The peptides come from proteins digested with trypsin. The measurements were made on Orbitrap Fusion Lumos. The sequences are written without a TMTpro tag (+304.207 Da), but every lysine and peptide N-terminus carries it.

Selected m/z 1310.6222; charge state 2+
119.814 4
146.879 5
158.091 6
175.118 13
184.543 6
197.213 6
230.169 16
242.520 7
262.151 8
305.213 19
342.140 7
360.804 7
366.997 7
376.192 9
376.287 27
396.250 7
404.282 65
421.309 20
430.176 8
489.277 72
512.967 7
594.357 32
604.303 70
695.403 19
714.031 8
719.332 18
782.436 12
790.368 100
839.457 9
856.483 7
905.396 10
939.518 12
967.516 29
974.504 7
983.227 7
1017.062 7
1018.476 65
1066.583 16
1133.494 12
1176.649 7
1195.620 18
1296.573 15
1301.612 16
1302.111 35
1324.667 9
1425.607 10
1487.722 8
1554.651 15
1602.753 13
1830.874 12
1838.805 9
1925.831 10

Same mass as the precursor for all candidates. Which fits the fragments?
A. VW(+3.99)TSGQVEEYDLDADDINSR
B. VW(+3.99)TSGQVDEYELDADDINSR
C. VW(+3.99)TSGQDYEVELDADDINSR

Option A. Matched b and y ions: 27 for A, 21 for B and 19 for C.

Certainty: very likely, 90%
Fragment annotation: 175.118: y1+ | 262.151: y2+ | 376.192: y3+ | 489.277: y4+ | 604.303: y5+ | 719.332: y6+ | 790.368: y7+ | 905.396: y8+ | 1018.476: y9+ | 1133.494: y10+ | 1296.573: y11+ | 1425.607: y12+ | 1554.651: y13+ | 1838.805: y16+ | 1925.831: y17+ | 404.282: b1+ | 594.357: b2+ | 695.403: b3+ | 782.436: b4+ | 839.457: b5+ | 967.516: b6+ | 1066.583: b7+ | 1195.620: b8+ | 1324.667: b9+ | 1487.722: b10+ | 1602.753: b11+ | 1830.874: b13+ | 158.091: y1-NH3+ | 376.287: a1+ | 939.518: a6+ | 1301.612: precursor-H2O++ | 1302.111: precursor-NH3++ | 305.213: cleaved tag